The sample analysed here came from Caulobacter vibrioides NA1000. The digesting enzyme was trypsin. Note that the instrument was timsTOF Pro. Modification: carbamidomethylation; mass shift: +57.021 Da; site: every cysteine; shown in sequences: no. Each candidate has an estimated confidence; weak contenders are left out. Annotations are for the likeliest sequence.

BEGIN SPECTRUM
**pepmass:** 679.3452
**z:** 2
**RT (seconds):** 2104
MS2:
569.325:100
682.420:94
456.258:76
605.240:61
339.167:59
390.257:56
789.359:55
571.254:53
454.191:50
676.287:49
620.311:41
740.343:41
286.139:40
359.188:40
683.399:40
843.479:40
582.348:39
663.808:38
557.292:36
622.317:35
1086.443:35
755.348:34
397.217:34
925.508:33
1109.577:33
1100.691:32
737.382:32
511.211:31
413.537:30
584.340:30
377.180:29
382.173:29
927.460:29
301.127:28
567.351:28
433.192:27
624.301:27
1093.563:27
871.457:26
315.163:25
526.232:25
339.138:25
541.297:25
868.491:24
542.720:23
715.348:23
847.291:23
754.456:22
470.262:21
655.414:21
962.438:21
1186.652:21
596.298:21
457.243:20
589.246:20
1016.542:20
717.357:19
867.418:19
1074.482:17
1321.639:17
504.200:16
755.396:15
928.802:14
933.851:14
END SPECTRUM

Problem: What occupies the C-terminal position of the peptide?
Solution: The residue is glutamate (E).

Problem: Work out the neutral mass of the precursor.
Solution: The value is 1356.676 Da, the product of (m/z − 1.00728) and 2.

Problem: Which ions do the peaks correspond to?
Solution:
286.139  int GDI
433.192  y4
569.325  b6
605.240  y6
676.287  y7
682.420  b7
789.359  y8
868.491  b9
925.508  b10
1074.482  y11
1109.577  b12

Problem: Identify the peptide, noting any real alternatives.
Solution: IVAGDIIADGPSTE
Reliability: very strong, 99%

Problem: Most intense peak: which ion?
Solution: The signal at m/z 569.325 is annotated b6: the first 6 residues (IVAGDI), charge 1+.